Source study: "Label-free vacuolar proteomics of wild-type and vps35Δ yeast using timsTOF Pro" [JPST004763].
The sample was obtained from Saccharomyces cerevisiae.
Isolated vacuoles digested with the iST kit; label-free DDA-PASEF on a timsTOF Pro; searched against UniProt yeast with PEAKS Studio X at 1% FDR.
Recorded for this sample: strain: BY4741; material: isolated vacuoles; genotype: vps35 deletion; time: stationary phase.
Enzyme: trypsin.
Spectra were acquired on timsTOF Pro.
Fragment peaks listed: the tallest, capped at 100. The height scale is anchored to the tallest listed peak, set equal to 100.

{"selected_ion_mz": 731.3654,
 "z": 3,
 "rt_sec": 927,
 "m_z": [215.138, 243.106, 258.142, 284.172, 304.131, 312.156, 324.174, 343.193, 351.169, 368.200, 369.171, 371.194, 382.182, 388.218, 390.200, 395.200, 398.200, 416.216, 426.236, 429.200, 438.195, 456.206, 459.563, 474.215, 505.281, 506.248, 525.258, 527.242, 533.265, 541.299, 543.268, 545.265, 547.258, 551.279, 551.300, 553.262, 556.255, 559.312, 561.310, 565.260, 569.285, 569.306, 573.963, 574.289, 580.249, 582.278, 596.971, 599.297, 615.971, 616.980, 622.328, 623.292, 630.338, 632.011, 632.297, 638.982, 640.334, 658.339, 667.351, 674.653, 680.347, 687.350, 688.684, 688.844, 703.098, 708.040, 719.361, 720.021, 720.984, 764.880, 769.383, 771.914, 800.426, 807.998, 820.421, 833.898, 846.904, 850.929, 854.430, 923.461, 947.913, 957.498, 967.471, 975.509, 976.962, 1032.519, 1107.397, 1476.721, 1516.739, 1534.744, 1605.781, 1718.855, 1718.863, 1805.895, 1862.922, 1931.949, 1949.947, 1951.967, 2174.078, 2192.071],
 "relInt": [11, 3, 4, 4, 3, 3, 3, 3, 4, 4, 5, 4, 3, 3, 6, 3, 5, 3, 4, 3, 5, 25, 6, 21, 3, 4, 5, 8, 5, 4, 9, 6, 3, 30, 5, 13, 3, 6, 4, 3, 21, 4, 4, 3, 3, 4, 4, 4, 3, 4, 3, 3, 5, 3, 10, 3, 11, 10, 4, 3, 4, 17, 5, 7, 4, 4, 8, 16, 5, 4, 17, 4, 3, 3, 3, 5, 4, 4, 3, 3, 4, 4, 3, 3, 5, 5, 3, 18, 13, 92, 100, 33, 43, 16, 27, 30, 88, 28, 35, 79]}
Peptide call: EISGSLAGTLTGGGHSTIYNEK
ID confidence: 99%
Mods: none
Theoretical neutral mass: 2191.0757 Da
Cleavages seen: 11 of 21
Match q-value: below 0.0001
Source protein: Uncharacterized protein YML020W (YML020W, Q03722)
Organism: Saccharomyces cerevisiae
Order not shown by the fragments: E1-I2, G8-T9, T11-H15, S16-I18, N20-K22
Fragment annotation: 215.138 a2, 258.142 y2-H2O, 312.156 b3-H2O, 369.171 b4-H2O, 390.200 y3, 456.206 b5-H2O, 474.215 b5, 553.262 y4, 569.285 b6-H2O, 623.292 y12-H2O(2+), 632.297 y12(2+), 640.334 b7-H2O, 658.339 b7, 688.844 y13(2+), 820.421 b18(2+), 850.929 y17-H2O(2+), 854.430 y7, 923.461 y19-NH3(2+), 1516.739 y15-H2O, 1534.744 y15, 1605.781 y16, 1718.863 y17, 1805.895 y18, 1862.922 y19, 1931.949 y20-H2O, 1949.947 y20, 2192.071 parent